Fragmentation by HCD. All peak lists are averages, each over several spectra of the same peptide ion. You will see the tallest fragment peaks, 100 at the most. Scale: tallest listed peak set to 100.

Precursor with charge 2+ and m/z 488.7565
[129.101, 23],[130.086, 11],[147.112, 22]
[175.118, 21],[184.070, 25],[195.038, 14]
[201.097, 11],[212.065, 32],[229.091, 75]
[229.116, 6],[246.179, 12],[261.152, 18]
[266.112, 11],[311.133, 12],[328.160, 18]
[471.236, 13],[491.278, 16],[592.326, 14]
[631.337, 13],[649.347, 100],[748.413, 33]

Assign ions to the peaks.
147.11: y_1, 246.18: y_2, 491.28: y_5, 592.33: y_6, 649.35: y_7, 748.41: y_8, 229.09: b_2, 328.16: b_3, 129.10: y_1-H2O, 130.09: y_1-NH3, 631.34: y_7-H2O, 212.07: b_2-NH3, 311.13: b_3-NH3, 201.10: a_2

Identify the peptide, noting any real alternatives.
NNVGTGSTVK
ID confidence: 99%